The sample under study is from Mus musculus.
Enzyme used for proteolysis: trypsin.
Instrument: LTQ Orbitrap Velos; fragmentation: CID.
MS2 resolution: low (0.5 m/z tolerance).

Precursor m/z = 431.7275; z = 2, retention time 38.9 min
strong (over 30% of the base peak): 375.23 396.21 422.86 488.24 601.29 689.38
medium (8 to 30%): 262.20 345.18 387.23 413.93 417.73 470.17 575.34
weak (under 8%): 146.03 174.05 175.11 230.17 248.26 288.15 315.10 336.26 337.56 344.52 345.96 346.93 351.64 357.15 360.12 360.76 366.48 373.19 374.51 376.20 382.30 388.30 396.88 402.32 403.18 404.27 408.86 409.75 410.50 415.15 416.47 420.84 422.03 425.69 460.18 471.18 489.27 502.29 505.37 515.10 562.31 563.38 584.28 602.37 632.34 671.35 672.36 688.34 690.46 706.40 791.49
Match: [Acetyl]-MNSLLSR
Est. probability: 0.99
PTMs: acetylation on the N-terminus; Elemental formula: C35H63N11O12S; Mass error: +3.0 ppm; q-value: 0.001; From protein: Adipocyte-related X-chromosome expressed sequence 1 (Arxes1, C0HK79); Residues: 1-7; Precursor neutral mass: 861.440 Da; Stretches of unproven order: S3-L4
Fragment matches: b1 at 174.05, y1 at 175.11, y2 at 262.20, y6²⁺ at 345.18, b3-H2O at 357.15, y3 at 375.23, y3 iso1 at 376.20, prec-H2O²⁺ at 422.86, b4-H2O at 470.17, y4 or b4 at 488.24, y5 at 575.34, b5 at 601.29, b5 iso1 at 602.37, y6-NH3 at 672.36, b6 at 688.34, y6 at 689.38, y6 iso1 at 690.46